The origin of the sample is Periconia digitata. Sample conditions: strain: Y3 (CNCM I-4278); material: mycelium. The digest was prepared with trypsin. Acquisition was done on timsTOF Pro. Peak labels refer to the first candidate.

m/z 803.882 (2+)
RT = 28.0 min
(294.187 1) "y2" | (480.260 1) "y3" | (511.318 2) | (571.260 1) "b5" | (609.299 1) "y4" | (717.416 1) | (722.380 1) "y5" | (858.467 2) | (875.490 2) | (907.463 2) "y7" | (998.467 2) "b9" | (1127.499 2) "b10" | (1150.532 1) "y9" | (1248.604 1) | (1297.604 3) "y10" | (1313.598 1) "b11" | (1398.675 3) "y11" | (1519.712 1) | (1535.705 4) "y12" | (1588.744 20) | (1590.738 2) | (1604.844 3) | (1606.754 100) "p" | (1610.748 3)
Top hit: AHTFNEGQIEWFK
Estimated probability: 90%
Backbone bonds with an ion: 10 of 12 | Protein match: Aconitate hydratase, mitochondrial (PDIGIT_LOCUS11642, A0A9W4UKW9) | Residues: 755-767 | Precursor neutral mass: 1605.749 Da | Peptide ends: one end was not made by the enzyme | Residues whose order the peaks leave open: G7-Q8, F12-K13